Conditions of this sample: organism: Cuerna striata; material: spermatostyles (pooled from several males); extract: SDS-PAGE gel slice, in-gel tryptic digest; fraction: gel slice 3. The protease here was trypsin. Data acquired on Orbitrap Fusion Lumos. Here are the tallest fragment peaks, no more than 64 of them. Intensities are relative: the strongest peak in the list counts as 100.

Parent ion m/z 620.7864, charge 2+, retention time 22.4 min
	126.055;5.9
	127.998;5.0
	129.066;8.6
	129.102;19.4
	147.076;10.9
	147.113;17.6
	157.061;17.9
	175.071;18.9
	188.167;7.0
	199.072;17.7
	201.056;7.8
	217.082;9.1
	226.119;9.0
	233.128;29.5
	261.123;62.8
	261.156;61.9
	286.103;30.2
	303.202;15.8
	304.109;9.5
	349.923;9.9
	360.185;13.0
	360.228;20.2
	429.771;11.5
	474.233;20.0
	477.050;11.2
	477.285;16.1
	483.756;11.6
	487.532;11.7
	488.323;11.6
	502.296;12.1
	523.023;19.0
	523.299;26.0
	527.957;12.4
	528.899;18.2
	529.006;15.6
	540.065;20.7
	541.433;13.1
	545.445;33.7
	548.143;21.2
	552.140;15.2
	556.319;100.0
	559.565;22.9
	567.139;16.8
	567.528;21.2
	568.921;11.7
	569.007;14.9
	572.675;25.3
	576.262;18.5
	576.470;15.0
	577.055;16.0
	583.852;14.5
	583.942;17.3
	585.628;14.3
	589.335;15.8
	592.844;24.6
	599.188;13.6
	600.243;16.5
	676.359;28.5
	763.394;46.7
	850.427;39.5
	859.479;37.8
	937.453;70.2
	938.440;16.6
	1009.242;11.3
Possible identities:
1) SSESSSSSAQGVK (0.99)
Modified residues: none
Elemental formula: C47H81N15O24
Mass error: +0.3 ppm
Share of listed intensity explained: 26%
Backbone bonds with an ion: 9 of 12
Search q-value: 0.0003
Specificity: one end was not made by the enzyme
Assignments: 147.113 [y1], 303.202 [y3], 502.296 [y5], 589.335 [y6], 676.359 [y7], 763.394 [y8], 850.427 [y9], 937.453 [y10], 175.071 [b2], 304.109 [b3], 129.102 [y1-H2O], 157.061 [b2-H2O], 286.103 [b3-H2O], 147.076 [a2]